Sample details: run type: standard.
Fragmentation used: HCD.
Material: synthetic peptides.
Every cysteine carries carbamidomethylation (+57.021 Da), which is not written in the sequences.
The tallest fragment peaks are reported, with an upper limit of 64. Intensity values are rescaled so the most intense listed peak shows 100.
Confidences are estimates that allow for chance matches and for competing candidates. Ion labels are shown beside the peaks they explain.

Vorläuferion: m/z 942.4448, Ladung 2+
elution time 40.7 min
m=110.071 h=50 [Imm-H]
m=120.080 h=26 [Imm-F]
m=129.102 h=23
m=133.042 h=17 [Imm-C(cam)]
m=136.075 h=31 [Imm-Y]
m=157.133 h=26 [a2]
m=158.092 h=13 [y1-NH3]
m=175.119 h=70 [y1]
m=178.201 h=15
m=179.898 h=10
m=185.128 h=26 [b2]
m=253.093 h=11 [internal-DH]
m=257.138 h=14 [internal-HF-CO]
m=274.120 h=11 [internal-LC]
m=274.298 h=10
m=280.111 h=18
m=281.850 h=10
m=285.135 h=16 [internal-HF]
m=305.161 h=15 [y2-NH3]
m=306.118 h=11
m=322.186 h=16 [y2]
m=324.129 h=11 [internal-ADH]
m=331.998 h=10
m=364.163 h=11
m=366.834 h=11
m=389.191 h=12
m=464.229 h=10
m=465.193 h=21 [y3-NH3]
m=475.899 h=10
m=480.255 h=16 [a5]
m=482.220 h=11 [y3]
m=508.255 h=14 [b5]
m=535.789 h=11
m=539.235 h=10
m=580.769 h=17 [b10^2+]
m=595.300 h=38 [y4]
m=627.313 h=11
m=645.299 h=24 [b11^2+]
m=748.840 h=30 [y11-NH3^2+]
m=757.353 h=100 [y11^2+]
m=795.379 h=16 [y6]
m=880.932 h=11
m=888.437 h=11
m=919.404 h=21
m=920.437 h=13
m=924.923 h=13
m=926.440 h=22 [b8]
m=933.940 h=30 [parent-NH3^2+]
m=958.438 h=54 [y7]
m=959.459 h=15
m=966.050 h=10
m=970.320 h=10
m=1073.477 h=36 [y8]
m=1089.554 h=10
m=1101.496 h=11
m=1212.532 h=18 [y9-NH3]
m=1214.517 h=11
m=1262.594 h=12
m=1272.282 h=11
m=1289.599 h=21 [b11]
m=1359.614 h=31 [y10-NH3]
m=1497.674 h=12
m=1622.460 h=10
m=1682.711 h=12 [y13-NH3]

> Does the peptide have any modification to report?
Modifications to report: none.

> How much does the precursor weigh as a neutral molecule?
Subtract 1.00728 from the m/z and multiply the result by 2: 1882.875 Da.

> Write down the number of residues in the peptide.
Length: 15 residues.

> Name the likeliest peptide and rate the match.
ALADHFRDYAELCFR
Confidence in the match: secure, 99%

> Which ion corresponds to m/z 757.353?
m/z 757.353 corresponds to y11^2+, i.e. the last 11 residues (HFRDYAELCFR), charge 2+.